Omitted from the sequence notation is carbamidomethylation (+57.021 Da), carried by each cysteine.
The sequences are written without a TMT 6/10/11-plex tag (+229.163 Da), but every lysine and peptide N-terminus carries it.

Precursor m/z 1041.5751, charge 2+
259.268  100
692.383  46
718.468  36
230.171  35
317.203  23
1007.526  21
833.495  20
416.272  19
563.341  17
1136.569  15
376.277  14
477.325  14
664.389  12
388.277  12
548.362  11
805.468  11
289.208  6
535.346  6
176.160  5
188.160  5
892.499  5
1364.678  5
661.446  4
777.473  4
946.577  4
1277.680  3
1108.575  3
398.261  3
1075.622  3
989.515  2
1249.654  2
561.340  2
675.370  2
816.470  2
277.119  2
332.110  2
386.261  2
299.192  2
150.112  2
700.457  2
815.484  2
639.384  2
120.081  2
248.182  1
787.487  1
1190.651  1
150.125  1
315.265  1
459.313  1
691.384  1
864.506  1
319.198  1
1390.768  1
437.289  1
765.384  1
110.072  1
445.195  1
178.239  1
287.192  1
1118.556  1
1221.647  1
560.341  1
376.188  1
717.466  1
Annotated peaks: 120.081 immonium F; 230.171 cleaved tag; 277.119 int(FE); 289.208 a1; 317.203 b1; 332.110 int(SDE); 376.188 int(VFE); 376.277 y1; 388.277 a2; 398.261 b2-H2O; 416.272 b2; 445.195 int(EISD); 459.313 y2-H2O; 477.325 y2; 535.346 a3; 548.362 y3; 563.341 b3; 661.446 y4; 664.389 a4; 692.383 b4; 700.457 y5-H2O; 718.468 y5; 777.473 a5; 805.468 b5; 815.484 y6-H2O; 816.470 y6-NH3; 833.495 y6; 864.506 a6; 892.499 b6; 946.577 y7; 989.515 b7-H2O; 1007.526 b7; 1075.622 y8; 1108.575 a8; 1118.556 b8-H2O; 1136.569 b8; 1190.651 y9; 1249.654 b9; 1277.680 y10; 1364.678 b10; 1390.768 y11
Rank 1: SVFEISDEIN[+0.9840]GLATK (0.99)
Mods: deamidation on N10
Formula: C87[13C]8H154N18[15N]2O31
Calculated monoisotopic mass: 2081.1298 Da
Mass error: +2.8 ppm
Share of listed intensity explained: 73%
Bond coverage: 14 of 14
Measured neutral mass: 2081.136 Da

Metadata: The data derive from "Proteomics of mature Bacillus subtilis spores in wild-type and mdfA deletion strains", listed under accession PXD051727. Derived from Bacillus subtilis PY79. Recorded for this sample: strain: PY79; material: mature spores; extract: high pH reversed-phase peptide fraction; fraction: 3. Protease used: trypsin. The spectra were recorded on Orbitrap Fusion.